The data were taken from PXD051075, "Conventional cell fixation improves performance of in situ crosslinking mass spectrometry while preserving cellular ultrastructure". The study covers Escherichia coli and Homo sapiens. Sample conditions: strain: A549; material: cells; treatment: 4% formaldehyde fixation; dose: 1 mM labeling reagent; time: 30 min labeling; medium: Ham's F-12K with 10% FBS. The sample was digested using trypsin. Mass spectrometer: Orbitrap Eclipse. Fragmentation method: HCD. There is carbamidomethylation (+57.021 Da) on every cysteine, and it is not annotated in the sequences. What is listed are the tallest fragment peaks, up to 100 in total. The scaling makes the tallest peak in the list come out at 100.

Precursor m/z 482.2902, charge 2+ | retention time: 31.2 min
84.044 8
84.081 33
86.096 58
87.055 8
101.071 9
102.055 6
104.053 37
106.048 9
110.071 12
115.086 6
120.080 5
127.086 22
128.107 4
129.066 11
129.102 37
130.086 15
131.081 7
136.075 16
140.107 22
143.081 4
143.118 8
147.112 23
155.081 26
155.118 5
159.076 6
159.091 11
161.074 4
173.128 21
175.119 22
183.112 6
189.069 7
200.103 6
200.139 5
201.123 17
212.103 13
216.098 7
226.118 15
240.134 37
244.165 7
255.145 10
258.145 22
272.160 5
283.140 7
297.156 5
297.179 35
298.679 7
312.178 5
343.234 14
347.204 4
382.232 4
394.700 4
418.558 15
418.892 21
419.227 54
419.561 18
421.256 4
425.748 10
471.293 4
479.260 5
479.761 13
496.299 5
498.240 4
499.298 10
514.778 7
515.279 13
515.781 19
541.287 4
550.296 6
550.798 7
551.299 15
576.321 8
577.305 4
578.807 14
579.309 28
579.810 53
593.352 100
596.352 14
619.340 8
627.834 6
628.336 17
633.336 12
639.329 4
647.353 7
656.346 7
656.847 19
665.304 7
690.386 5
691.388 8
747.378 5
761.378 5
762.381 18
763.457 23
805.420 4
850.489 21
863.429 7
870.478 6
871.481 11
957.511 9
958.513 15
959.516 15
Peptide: LSGLPK[+56.0262]HR
Match probability: 0.90
Lower-ranked matches: -
Calculated mass: 962.5661 Da
Precursor error: -0.3 ppm
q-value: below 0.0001
Protein match: L-lactate dehydrogenase B chain (LDHB, P07195)
Location: 151-158
Species: Homo sapiens
Ions assigned:
86.096  immonium L/I
110.071  immonium H
173.128  a2
175.119  y1
183.112  b2-H2O
201.123  b2
240.134  b3-H2O
258.145  b3
297.179  y4++
312.178  y2
382.232  y6++
425.748  y7++
496.299  y3
576.321  y4-NH3
593.352  y4
763.457  y6
850.489  y7